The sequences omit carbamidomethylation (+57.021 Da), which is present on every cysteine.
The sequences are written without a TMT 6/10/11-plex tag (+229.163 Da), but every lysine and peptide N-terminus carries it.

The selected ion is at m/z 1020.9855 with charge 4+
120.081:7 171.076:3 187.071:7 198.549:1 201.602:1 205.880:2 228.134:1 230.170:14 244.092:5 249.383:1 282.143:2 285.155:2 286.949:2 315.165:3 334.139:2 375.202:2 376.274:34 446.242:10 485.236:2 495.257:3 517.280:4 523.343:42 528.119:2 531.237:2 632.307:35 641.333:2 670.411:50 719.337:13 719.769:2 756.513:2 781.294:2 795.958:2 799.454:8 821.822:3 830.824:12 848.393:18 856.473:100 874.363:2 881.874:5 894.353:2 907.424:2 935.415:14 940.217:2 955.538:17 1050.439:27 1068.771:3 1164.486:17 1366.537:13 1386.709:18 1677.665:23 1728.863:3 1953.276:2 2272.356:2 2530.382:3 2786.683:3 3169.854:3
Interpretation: TDADSESDNSDNNTIFVQGLGEGVSTDQVGEFFK
Match confidence: 0.99
Modifications: only the fixed ones; Molecular formula: C168[13C]8H268N42[15N]2O67; Theoretical neutral mass: 4079.9126 Da; Mass error: +0.1 ppm; Bonds covered: 16 of 33; Taxon: Homo sapiens
Fragment ions:
ion	m/z
y5+	856.473
y3+	670.411
y2+	523.343
b4+	632.307
y1+	376.274
b8+	1050.439
b14-H2O+	1677.665
y10+	1386.709
y6+	955.538
b9+	1164.486
cleaved tag	230.170
b7+	935.415
b5+	719.337
b11+	1366.537
b2+	446.242
y4+	799.454
imm F	120.081
int DA	187.071
int DQ	244.092
b3+	517.280
y14+	1728.863
int VQG	285.155
a7+	907.424
int FVQ	375.202
int GEF	334.139
y9-H2O++	641.333
int VQ	228.134

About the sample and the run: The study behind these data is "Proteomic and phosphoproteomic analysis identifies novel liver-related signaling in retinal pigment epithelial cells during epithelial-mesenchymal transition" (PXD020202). The biological source of the sample is Homo sapiens. Sample details: strain: hiPSC-derived retinal pigment epithelium (from IMR-90 fibroblast iPSCs); material: cells. Enzyme used for proteolysis: trypsin. The instrument was Q Exactive. Charge deconvolution was applied to those fragments whose charge was readable.